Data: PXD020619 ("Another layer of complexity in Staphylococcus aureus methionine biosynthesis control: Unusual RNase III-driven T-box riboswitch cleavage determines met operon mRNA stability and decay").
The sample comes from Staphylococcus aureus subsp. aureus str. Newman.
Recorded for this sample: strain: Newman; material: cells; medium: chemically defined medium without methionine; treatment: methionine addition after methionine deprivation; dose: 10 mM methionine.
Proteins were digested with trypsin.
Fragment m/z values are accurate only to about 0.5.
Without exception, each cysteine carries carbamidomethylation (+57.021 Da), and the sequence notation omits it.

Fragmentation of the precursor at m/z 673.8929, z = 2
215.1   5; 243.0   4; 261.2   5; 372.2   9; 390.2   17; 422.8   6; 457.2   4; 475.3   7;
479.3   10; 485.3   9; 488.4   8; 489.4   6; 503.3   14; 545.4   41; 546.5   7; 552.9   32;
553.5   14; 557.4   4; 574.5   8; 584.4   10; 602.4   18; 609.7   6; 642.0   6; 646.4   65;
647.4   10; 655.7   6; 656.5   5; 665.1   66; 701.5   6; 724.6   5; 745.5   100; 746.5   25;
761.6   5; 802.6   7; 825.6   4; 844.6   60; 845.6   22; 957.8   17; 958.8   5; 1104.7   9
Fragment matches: 488.4 (y4), 545.4 (y5 +G), 646.4 (y6 +T), 745.5 (y7 +V), 844.6 (y8 +V), 422.8 (y8 2+), 957.8 (y9 +L), 479.3 (y9 2+), 1104.7 (y10 +F), 552.9 (y10 2+), 609.7 (y11 2+ +I), 390.2 (b3 +EIF), 503.3 (b4 +L), 602.4 (b5 +V), 701.5 (b6 +V), 802.6 (b7 +T), 372.2 (b3-H2O), 485.3 (b4-H2O), 584.4 (b5-H2O), 215.1 (a2), 475.3 (a4), 574.5 (a5), 665.1 (precursor-H2O 2+), 546.5 (y5 isotope), 647.4 (y6 isotope), 746.5 (y7 isotope), 845.6 (y8 isotope), 958.8 (y9 isotope)
Possible identities: {"EIFLVVTGANKR": "weak, 50%", "EIFIVVTGANKR": "weak, 50%"}
I/L variants: identical fragment masses.
Precursor neutral mass: 1345.771 Da